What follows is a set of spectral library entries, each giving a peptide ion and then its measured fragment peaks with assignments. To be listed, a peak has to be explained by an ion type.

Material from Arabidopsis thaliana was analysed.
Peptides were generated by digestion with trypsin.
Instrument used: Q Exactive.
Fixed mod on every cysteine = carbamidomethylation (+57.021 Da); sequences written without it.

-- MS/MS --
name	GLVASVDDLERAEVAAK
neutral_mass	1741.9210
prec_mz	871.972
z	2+
m/z 551.307: 7 y10(2+)
m/z 678.343: 8 b13(2+)
m/z 737.379: 22 y14(2+)
m/z 744.450: 8 y7
m/z 786.921: 16 y15(2+)
m/z 986.567: 11 y9
m/z 1101.593: 13 y10
m/z 1216.616: 63 y11
m/z 1315.698: 49 y12
m/z 1355.698: 51 b13
m/z 1402.728: 100 y13
m/z 1454.750: 41 b14
m/z 1473.765: 92 y14
m/z 1525.791: 47 b15
m/z 1596.849: 44 b16
Estimated confidence: confident, 99%

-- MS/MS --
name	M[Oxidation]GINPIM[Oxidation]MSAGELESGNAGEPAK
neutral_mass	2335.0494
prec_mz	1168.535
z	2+
m/z 318.148: 19 b3
m/z 358.178: 12 internal PIM[Oxidation]
m/z 432.192: 21 b4
m/z 489.223: 3 internal PIM[Oxidation]M
m/z 501.267: 10 y5
m/z 529.250: 7 b5
m/z 614.331: 2 a6
m/z 625.304: 7 b6-NH3
m/z 642.330: 13 b6
m/z 686.357: 3 y7
m/z 725.363: 4 y8-H2O
m/z 743.377: 11 y8
m/z 789.363: 4 b7
m/z 830.400: 31 y9
m/z 943.446: 4 b9-CH4SO
m/z 944.434: 9 y19-NH3(2+)
m/z 952.941: 36 y19(2+)
m/z 959.448: 21 y10
m/z 1001.460: 3 y20-NH3(2+)
m/z 1072.535: 25 y11
m/z 1201.567: 13 y12
m/z 1241.583: 8 y13-NH3
m/z 1258.598: 79 y13
m/z 1329.631: 55 y14
m/z 1416.666: 100 y15
m/z 1547.707: 89 y16
m/z 1630.748: 68 y17-CH4SO
m/z 1694.742: 96 y17
Estimated confidence: confident, 98%

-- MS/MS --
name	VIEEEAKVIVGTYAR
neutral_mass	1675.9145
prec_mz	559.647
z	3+
m/z 510.271: 11 y4
m/z 539.329: 8 y10(2+)
m/z 549.278: 5 y5-H2O
m/z 567.291: 67 y5
m/z 649.336: 6 y6-NH3
m/z 659.363: 10 y12-H2O(2+)
m/z 666.364: 80 y6
m/z 671.326: 7 b6
m/z 723.887: 29 y13-H2O(2+)
m/z 732.889: 75 y13(2+)
m/z 779.439: 100 y7
m/z 789.436: 25 y14(2+)
m/z 799.429: 25 b7
m/z 878.514: 99 y8
m/z 898.493: 28 b8
m/z 1006.607: 33 y9
m/z 1077.646: 20 y10
Estimated confidence: confident, 99%

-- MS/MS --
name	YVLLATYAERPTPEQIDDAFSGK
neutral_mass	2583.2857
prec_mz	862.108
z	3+
m/z 438.240: 6 y4
m/z 489.311: 2 b4
m/z 603.796: 2 y11(2+)
m/z 624.309: 5 y6
m/z 739.329: 6 y7
m/z 780.889: 6 y14(2+)
m/z 845.414: 5 y15(2+)
m/z 852.418: 2 y8
m/z 880.931: 19 y16(2+)
m/z 962.460: 28 y17(2+)
m/z 980.466: 3 y9
m/z 1012.985: 51 y18(2+)
m/z 1039.497: 9 y19-H2O(2+)
m/z 1048.503: 100 y19(2+)
m/z 1105.044: 54 y20(2+)
m/z 1152.581: 7 y21-H2O(2+)
m/z 1161.589: 63 y21(2+)
m/z 1404.664: 9 y13
Estimated confidence: confident, 99%